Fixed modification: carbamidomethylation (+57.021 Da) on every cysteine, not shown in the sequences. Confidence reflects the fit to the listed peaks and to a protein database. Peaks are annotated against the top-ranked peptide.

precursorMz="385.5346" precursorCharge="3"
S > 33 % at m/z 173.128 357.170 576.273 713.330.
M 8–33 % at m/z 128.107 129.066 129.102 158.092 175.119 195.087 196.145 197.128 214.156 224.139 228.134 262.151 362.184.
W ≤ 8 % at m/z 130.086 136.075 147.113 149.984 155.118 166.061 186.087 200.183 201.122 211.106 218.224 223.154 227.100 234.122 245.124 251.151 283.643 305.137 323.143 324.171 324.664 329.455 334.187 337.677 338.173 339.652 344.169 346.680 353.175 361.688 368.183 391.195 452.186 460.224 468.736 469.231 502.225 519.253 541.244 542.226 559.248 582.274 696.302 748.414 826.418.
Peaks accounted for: y1 +R = 175.119, y2 +S = 262.151, y3 +E = 391.195, y4 +Q = 519.253, y5 +G = 576.273, y6 +H = 713.330, y6(2+) = 357.170, y7 +I = 826.418, b2 +TV = 201.122, y1-NH3 = 158.092, y2-NH3 = 245.124, y4-NH3 = 502.225, y5-NH3 = 559.248, y6-NH3 = 696.302, y8-H2O(2+) = 468.736, y8-NH3(2+) = 469.231, a2 = 173.128, int(GQ) = 186.087, int(HG) = 195.087, int(IH-CO) = 223.154, int(VQ) = 228.134, int(IH) = 251.151, int(HGQE) = 452.186
Putative peptide: TVQIHGQESR 0.99
Modified residues: none
Monoisotopic mass: 1153.5840 Da
Intensity explained: 65%
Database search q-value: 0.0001
Residues the ladder does not order: T1-V2

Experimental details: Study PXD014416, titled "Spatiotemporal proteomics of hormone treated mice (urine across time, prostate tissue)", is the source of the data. The biological source of the sample is Mus musculus. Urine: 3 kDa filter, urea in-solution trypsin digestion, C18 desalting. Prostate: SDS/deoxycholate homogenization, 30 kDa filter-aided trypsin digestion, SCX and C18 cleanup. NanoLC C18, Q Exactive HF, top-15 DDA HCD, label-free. Sample conditions: material: prostate; treatment: untreated; time: 8 weeks. For digestion, trypsin was used. Fragmentation: HCD.